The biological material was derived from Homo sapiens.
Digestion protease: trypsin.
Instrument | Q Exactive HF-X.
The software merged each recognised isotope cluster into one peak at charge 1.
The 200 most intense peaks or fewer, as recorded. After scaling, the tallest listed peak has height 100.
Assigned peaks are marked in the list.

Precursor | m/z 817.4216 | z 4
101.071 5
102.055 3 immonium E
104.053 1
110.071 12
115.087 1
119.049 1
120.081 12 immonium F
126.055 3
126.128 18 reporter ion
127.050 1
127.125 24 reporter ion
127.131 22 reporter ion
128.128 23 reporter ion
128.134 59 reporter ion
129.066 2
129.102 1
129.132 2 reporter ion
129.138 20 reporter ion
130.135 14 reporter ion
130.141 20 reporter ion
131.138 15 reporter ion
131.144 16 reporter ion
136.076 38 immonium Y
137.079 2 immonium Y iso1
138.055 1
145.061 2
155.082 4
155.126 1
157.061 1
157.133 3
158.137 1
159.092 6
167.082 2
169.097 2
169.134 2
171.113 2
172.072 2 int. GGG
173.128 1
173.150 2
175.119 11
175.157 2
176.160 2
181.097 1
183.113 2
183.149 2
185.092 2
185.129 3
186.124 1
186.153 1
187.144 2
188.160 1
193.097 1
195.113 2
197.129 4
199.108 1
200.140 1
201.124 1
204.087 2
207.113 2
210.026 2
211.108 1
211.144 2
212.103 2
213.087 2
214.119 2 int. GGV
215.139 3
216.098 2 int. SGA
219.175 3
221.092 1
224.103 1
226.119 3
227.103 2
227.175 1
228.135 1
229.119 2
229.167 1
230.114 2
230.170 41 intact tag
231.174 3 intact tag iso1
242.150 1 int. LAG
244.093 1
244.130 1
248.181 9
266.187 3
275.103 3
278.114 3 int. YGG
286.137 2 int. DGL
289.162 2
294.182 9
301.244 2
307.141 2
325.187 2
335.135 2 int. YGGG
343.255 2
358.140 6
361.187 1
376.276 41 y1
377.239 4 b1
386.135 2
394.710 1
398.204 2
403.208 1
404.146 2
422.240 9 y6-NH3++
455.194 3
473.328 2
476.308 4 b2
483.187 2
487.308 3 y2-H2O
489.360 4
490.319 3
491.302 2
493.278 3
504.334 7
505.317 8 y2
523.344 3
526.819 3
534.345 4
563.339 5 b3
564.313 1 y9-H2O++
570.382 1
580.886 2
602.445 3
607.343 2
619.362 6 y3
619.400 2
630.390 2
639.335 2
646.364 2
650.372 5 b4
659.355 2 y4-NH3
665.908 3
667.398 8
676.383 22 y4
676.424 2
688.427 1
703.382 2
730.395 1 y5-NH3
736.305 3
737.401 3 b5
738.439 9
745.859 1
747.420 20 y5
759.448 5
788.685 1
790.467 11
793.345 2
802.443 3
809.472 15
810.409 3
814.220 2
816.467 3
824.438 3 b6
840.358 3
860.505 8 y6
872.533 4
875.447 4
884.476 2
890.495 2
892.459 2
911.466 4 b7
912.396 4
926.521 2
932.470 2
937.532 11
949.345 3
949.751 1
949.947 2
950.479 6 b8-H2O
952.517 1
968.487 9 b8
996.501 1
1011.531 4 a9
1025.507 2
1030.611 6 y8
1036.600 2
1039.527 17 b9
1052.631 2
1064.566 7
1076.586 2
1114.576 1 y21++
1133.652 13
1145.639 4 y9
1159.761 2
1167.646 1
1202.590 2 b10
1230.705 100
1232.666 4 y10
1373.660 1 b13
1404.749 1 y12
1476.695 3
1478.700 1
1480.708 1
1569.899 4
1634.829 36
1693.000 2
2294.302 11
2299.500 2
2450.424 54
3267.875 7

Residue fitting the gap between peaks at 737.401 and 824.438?
The difference is 87.037, which corresponds to serine (S), residue mass 87.032.

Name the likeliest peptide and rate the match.
(+229.16)-FVSSSSSGAYGGGYGGVLTASDGLLAGNEK(+229.16)
How sure: 99%

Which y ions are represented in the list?
y1, y2, y3, y4, y5, y6, y8, y9, y10, y12 and y21.